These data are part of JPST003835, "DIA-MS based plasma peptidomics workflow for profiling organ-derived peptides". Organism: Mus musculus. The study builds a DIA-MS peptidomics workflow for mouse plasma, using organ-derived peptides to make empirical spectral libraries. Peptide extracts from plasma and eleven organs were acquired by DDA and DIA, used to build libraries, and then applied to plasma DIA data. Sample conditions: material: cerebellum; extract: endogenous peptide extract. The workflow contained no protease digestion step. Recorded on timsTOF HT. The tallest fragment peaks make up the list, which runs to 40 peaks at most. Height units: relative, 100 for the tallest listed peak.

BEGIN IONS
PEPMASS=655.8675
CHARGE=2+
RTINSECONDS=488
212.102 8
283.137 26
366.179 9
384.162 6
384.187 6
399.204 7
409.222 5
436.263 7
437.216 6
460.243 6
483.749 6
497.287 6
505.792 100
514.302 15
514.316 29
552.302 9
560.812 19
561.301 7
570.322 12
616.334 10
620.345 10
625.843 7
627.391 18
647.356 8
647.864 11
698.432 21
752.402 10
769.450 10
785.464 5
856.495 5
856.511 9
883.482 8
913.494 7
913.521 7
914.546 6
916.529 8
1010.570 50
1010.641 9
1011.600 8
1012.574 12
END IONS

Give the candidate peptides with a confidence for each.
  ATQPGASALPRGGK [99%]

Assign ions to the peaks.
b3-H2O: 283.137
int. TQPG: 384.187
b5-H2O: 437.216
y5-NH3: 497.287
y11^2: 505.792
y5: 514.316
y12-H2O^2: 560.812
y12-NH3^2: 561.301
y13^2: 620.345
y6: 627.391
p-NH3^2: 647.356
y7: 698.432
y8: 785.464
y9: 856.495
y10: 913.521
y11: 1010.570

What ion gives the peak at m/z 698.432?
m/z 698.432 represents y7, namely the last 7 residues (ALPRGGK), charge 1+.

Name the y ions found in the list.
y5, y6, y7, y8, y9, y10, y11 and y13.

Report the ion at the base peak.
Assignment for m/z 505.792: y11^2, i.e. the last 11 residues (PGASALPRGGK), charge 2+.